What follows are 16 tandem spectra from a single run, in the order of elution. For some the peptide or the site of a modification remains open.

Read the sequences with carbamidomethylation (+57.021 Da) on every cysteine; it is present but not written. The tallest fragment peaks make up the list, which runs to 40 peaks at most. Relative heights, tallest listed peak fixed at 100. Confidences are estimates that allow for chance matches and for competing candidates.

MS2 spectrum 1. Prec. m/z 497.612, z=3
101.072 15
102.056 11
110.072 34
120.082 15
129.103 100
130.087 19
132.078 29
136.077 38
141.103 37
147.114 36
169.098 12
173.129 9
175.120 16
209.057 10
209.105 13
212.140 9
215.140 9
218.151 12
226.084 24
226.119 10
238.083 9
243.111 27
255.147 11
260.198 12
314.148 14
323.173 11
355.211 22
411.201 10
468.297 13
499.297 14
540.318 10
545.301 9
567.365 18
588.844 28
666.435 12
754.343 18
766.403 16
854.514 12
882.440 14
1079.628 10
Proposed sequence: NQAPPQSTVVLHAK picked at isotope +1 (0.99)
Monoisotopic mass: 1488.8049 Da
Residues the ladder does not order: N1-Q2, P5-Q6, S7-T8
Ion assignments:
mz,ion
101.07,imm(Q)
110.07,imm(H)
129.10,y1-H2O
130.09,y1-NH3
141.10,internal AP-CO
147.11,y1
169.10,internal AP
209.11,internal HA
218.15,y2
226.08,b2-NH3
226.12,internal PQ
243.11,b2
314.15,b3
323.17,internal PPQ
355.21,y3
411.20,b4
468.30,y4
540.32,y10^2+
567.37,y5
588.84,y11^2+
666.44,y6
854.51,y8
1079.63,y10

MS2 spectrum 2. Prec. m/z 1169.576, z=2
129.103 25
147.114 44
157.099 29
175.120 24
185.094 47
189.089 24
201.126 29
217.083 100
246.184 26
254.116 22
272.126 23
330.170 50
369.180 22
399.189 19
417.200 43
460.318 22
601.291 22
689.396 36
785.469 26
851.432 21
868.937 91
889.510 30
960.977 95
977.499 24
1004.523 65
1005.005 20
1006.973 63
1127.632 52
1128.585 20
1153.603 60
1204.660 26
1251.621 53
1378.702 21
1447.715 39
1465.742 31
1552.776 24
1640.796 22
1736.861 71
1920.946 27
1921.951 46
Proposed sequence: SELSPSPSSSSSSLDTVNDTLVK picked at isotope +1 (0.99)
Monoisotopic mass: 2336.1231 Da
Residues the ladder does not order: S1-E2, P5-S6, P7-S8, S13-L14, T16-V17, N18-D19, T20-L21
Ion assignments:
mz,ion
129.10,y1-H2O
147.11,y1
157.10,internal SP-CO
185.09,internal SP
189.09,a2
201.13,internal LS
217.08,b2
246.18,y2
254.12,internal SPS-H2O
272.13,internal SPS
330.17,b3
369.18,internal SPSP
399.19,b4-H2O
417.20,b4
460.32,y4
601.29,b6
689.40,y6
868.94,y17^2+
889.51,y8
960.98,y19^2+
1004.52,y9
1204.66,y11
1378.70,y13
1447.72,y14-H2O
1465.74,y14
1552.78,y15
1736.86,y17
1920.95,y19
1921.95,y19 isotope

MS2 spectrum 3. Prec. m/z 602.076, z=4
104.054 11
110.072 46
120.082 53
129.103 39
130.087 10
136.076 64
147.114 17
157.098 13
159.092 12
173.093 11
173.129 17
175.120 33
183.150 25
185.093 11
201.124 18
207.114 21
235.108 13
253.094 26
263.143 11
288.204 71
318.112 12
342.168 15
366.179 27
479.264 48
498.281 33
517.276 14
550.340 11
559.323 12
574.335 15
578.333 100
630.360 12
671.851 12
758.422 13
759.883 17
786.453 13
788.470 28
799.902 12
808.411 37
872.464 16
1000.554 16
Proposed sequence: HDLLVPLPSNTTDKNQINDLR picked at isotope +2 (0.99)
Monoisotopic mass: 2402.2554 Da
Residues the ladder does not order: H1-D2, P6-L7, S9-D13, N18-D19
Ion assignments:
mz,ion
110.07,imm(H)
157.10,internal PS-CO
175.12,y1
185.09,internal PS
253.09,b2
288.20,y2
366.18,b3
479.26,b4
517.28,y4
550.34,a5
578.33,b5
630.36,y5
758.42,y6
759.88,y13^2+
788.47,b7
799.90,y14-NH3^2+
808.41,y14^2+
872.46,y7
1000.55,y8

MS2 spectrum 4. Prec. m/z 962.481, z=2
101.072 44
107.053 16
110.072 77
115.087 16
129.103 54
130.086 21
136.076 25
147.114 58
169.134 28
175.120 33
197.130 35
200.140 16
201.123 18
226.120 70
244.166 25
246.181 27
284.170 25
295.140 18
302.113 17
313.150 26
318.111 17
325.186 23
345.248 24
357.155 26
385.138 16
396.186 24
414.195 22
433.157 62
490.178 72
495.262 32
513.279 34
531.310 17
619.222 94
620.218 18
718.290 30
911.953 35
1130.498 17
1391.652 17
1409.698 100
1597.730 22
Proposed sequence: VPQSTPEELEDAIASAHK picked at isotope +2 (0.75)
Ion assignments:
mz,ion
101.07,imm(Q)
110.07,imm(H)
129.10,y1-H2O
130.09,y1-NH3
147.11,y1
169.13,a2
197.13,b2
284.17,y2
295.14,internal PQS-H2O
313.15,internal PQS
325.19,b3
495.26,b5-H2O
513.28,y5
911.95,y17^2+
1391.65,b13-H2O
1409.70,b13

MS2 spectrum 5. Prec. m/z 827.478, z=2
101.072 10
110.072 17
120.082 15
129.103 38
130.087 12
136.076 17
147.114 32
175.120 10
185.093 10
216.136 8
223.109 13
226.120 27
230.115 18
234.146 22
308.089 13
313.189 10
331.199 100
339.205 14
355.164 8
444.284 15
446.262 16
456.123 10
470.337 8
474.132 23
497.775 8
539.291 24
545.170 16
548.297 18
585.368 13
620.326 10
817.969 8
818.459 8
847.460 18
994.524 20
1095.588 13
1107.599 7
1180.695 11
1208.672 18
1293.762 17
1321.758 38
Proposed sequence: QEQRPELLTILPSK picked at isotope +2 (0.90)
Monoisotopic mass: 1650.9305 Da
Residues the ladder does not order: Q1-L8
Ion assignments:
mz,ion
101.07,a1
129.10,y1-H2O
130.09,y1-NH3
147.11,y1
185.09,internal PS
216.14,y2-H2O
230.12,a2
234.15,y2
313.19,y3-H2O
331.20,y3
444.28,y4
497.78,b8^2+
539.29,b9-H2O^2+
548.30,b9^2+
817.97,precursor-NH3^2+
1095.59,b9
1208.67,b10
1293.76,a11
1321.76,b11

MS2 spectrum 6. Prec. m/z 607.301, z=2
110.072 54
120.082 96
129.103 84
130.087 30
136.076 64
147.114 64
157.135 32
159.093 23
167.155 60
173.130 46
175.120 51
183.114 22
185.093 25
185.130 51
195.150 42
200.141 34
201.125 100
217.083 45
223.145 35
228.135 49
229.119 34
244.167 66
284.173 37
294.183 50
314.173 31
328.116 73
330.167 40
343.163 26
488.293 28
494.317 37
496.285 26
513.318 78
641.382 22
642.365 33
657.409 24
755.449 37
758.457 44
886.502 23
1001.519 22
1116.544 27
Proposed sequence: PDDMLEPGALR (0.99)
Monoisotopic mass: 1212.5809 Da
Residues the ladder does not order: P7-L10
Ion assignments:
mz,ion
175.12,y1
185.09,a2
328.12,b3
496.29,y5-NH3
513.32,y5
642.37,y6
755.45,y7
1001.52,y9
1116.54,y10

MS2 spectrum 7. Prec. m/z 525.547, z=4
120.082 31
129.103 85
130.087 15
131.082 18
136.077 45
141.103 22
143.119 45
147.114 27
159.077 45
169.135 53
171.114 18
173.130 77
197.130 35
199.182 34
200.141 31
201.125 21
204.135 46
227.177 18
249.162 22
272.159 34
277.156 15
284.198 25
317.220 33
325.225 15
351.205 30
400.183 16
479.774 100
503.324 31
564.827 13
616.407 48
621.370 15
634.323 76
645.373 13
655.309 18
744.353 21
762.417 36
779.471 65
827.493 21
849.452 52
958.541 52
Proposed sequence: VPSSGASSALIGIPVKPADFGK picked at isotope +1 (0.90)
Monoisotopic mass: 2097.1470 Da
Residues the ladder does not order: V1-P2, S3-A9, G12-I13, P14-V15, P17-D19
Ion assignments:
mz,ion
120.08,imm(F)
129.10,y1-H2O
130.09,y1-NH3
131.08,internal AS-CO
143.12,internal IG-CO
147.11,y1
159.08,internal AS
169.14,a2
171.11,internal IG
197.13,b2
199.18,internal LI-CO
204.14,y2
227.18,internal LI
284.20,internal LIG
325.23,internal PVK
351.21,y3
400.18,internal PSSGA
479.77,y9^2+
564.83,y11^2+
621.37,y12^2+
634.32,y6
655.31,b8-H2O
744.35,b9
762.42,y7
958.54,y9

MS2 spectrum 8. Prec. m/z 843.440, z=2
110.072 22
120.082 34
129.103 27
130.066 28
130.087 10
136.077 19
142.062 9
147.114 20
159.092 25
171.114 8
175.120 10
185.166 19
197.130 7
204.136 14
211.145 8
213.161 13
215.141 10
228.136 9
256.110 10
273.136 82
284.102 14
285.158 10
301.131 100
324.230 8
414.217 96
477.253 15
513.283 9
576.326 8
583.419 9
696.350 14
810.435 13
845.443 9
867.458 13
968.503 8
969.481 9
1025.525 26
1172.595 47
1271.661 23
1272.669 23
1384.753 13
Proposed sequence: NWLVFGTGPHVCLGK picked at isotope +1 (0.99)
Monoisotopic mass: 1683.8555 Da
Residues the ladder does not order: N1-W2, P9-H10, C12-L13
Ion assignments:
mz,ion
110.07,imm(H)
120.08,imm(F)
129.10,y1-H2O
130.09,y1-NH3
147.11,y1
159.09,imm(W)
171.11,internal LG
185.17,internal LV-CO
204.14,y2
213.16,internal LV
273.14,a2
284.10,b2-NH3
301.13,b2
414.22,b3
477.25,y4
513.28,b4
576.33,y5
696.35,y6-NH3
810.44,y7
867.46,y8
968.50,y9
1025.53,y10
1172.60,y11
1271.66,y12
1272.67,y12 isotope
1384.75,y13

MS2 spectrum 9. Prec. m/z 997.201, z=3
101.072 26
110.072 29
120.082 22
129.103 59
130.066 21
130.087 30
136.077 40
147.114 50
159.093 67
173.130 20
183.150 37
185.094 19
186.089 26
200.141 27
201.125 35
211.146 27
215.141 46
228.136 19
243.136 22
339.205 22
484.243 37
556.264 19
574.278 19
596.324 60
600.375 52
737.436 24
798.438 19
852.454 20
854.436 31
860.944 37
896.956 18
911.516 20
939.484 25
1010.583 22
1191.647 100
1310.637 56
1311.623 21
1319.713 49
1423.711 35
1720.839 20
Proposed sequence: QVDKVDILVANAGASWGAPLEDHPVSAVK picked at isotope +3 (0.90)
Monoisotopic mass: 2985.5560 Da
Residues the ladder does not order: Q1-V2, D3-I7, A10-A12, G13-W16, G17-A18, P19-E21, P24-V28
Ion assignments:
mz,ion
101.07,a1
110.07,imm(H)
129.10,y1-H2O
130.09,y1-NH3
147.11,y1
159.09,imm(W)
183.15,internal PL-CO
186.09,internal AN
200.14,a2
211.15,internal PL
215.14,internal LE-CO
228.14,b2
243.14,internal LE
339.21,internal GAPL
596.32,y11^2+
600.38,y6
737.44,y7
798.44,b7
852.45,y8
854.44,b17-NH3^2+
860.94,y17^2+
911.52,b8
1010.58,b9
1191.65,y11
1319.71,y13

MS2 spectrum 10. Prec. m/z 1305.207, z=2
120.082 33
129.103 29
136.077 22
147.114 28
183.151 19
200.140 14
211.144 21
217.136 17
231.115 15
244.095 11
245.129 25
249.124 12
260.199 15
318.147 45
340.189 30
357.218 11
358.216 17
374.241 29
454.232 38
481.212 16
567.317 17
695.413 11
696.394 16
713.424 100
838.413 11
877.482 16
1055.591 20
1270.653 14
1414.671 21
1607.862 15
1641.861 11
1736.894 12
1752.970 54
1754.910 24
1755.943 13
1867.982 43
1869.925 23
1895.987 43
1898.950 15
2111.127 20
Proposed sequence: FTSYPFIPGRPTPAYTVPLENLK picked at isotope +1 (0.90)
Monoisotopic mass: 2607.3737 Da
Residues the ladder does not order: F1-T2, S3-Y4, P5-I7, P8-V17, P18-E20
Ion assignments:
mz,ion
120.08,imm(F)
129.10,y1-H2O
136.08,imm(Y)
147.11,y1
183.15,internal IP-CO
211.14,internal IP
217.14,internal PF-CO
231.12,b2-H2O
244.10,internal EN
245.13,internal PF
249.12,b2
260.20,y2
318.15,b3-H2O
340.19,internal PLE
357.22,y3-NH3
358.22,internal PFI
374.24,y3
454.23,internal PLEN
481.21,b4-H2O
567.32,internal PLENL
695.41,y6-H2O
696.39,y6-NH3
713.42,y6
838.41,b7-H2O
1055.59,y19^2+
1752.97,y16
1867.98,a17
1895.99,b17

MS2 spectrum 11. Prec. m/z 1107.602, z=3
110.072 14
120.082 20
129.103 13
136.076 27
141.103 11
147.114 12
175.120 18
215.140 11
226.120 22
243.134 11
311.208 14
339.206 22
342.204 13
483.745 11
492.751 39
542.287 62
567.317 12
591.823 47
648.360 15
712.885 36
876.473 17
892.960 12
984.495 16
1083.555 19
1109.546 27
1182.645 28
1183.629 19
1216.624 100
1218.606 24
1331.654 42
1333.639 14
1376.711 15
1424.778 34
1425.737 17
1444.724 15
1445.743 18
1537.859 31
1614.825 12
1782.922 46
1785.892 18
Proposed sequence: QFRPPTEQVVIELPAGLIDPNESIESTAIR picked at isotope +1 (0.90)
Monoisotopic mass: 3318.7460 Da
Residues the ladder does not order: Q1-Q8, P14-A15, G16-L17, P20-E22, S23-I29
Ion assignments:
mz,ion
120.08,imm(F)
175.12,y1
215.14,internal IE-CO
226.12,internal PAG
243.13,internal IE
339.21,internal LPAG
342.20,internal VIE
483.75,b8-H2O^2+
492.75,b8^2+
542.29,b9^2+
567.32,internal PAGLID
591.82,b10^2+
648.36,b11^2+
712.89,b12^2+
876.47,y8
984.50,b8
1083.56,b9
1182.65,b10
1216.62,y11
1331.65,y12
1424.78,b12
1444.72,y13
1537.86,b13
1614.83,y15
1782.92,y17

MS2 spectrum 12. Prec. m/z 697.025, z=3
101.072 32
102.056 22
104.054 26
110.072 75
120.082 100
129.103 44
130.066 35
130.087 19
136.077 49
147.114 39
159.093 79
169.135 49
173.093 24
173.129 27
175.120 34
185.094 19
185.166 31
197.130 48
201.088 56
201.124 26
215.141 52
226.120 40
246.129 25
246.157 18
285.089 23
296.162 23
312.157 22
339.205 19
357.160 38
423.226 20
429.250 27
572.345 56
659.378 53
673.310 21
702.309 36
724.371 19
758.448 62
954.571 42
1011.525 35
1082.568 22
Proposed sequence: EISPMQFWDPVVSPQISK picked at isotope +1 (0.90)
Monoisotopic mass: 2087.0398 Da
Residues the ladder does not order: E1-D9, P10-V11, P14-S17
Ion assignments:
mz,ion
101.07,imm(Q)
102.06,a1
104.05,imm(M)
120.08,imm(F)
129.10,y1-H2O
130.09,y1-NH3
147.11,y1
159.09,imm(W)
169.14,internal PV-CO
173.13,internal IS-CO
185.09,internal SP
197.13,internal PV
201.12,internal IS
215.14,a2
226.12,internal PQ
312.16,b3-H2O
339.21,internal PQI
357.16,internal PMQ
572.35,y5
659.38,y6
758.45,y7
954.57,y9

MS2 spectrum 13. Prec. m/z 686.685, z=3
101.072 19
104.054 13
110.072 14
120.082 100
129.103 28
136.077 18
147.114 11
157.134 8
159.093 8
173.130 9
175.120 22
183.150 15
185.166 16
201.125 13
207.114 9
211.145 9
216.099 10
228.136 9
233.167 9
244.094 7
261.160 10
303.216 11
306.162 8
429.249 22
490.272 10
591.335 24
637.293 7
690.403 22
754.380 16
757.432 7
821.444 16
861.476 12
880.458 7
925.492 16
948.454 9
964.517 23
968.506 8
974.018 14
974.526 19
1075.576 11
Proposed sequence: NTDFNLLFQPISVTYER picked at isotope +1 (0.45)
Ion assignments:
mz,ion
101.07,imm(Q)
120.08,imm(F)
136.08,imm(Y)
175.12,y1
216.10,b2
754.38,y6
948.45,b8-NH3
964.52,y8

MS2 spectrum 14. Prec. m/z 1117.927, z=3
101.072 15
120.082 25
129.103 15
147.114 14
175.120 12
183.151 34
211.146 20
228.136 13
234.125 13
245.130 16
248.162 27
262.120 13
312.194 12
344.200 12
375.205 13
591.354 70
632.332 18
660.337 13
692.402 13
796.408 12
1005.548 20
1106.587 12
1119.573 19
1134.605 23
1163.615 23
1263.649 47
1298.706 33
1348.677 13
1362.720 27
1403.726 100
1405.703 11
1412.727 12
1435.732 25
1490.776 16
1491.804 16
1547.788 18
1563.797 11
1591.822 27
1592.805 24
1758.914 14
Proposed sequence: NFLLDRDFLEVQTPILSGQGTGANATPFVTK picked at isotope +2 (0.99)
Monoisotopic mass: 3348.7354 Da
Residues the ladder does not order: N1-F2, L4-L9, P14-L16, G18-Q19, G22-A25, P27-V29
Ion assignments:
mz,ion
101.07,imm(Q)
120.08,imm(F)
129.10,y1-H2O
147.11,y1
183.15,internal PI-CO
211.15,internal PI
228.14,internal VQ
234.13,a2
245.13,internal PF
248.16,y2
262.12,b2
312.19,internal TPI
344.20,internal PFV
375.21,b3
591.35,y5
632.33,b10^2+
692.40,y6
796.41,b13^2+
1005.55,y10
1106.59,y11
1134.61,b9
1163.62,y12
1263.65,b10
1348.68,y14
1362.72,b11
1435.73,y15
1490.78,b12
1591.82,b13

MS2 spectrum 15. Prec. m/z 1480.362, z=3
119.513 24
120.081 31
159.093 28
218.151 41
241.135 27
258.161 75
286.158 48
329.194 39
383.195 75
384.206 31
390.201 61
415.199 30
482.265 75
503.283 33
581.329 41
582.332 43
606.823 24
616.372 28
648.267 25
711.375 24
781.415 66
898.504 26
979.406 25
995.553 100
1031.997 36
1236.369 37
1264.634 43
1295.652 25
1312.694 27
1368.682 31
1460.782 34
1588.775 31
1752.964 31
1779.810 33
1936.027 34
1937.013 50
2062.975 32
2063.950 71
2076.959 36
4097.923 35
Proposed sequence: WVEYSQWNQDMSQVEPGWHYWLGYGTNTPPNALIGDAK picked at isotope +1 (0.90)
Monoisotopic mass: 4437.0226 Da
Residues the ladder does not order: W1-V2, Y4-E15, P16-L22, G23-T28, P30-A32, G35-D36, A37-K38
Ion assignments:
mz,ion
159.09,imm(W)
218.15,y2
258.16,a2
286.16,b2
383.20,internal VEPG
390.20,y4
415.20,b3
503.28,y5
616.37,y6
898.50,y9
995.55,y10
1264.63,y23^2+
1588.78,y16
2076.96,y36^2+

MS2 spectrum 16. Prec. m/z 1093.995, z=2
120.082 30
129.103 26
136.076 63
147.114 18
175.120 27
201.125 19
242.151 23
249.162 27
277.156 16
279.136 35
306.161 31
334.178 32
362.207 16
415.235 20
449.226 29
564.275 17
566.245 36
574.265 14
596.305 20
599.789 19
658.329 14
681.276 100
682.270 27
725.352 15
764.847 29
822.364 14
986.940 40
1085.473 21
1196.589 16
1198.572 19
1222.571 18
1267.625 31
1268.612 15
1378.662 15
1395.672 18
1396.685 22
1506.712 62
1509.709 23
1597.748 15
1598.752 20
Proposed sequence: VDTIDDPEMLELVEMEMR and a sodium ion in place of a proton (+21.982 Da), position not fixed by the fragments (0.40)
Ion assignments:
mz,ion
175.12,y1
306.16,y2
566.25,b5
681.28,b6
986.94,y16^2+
1085.47,precursor-NH3^2+
1506.71,y12

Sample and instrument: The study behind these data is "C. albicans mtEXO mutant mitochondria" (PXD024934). Organism of origin: Candida albicans. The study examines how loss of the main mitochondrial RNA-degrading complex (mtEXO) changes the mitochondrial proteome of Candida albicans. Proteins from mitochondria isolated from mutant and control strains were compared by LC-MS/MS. Cleaved with trypsin. Spectra from LTQ Orbitrap Elite, fragmentation method HCD.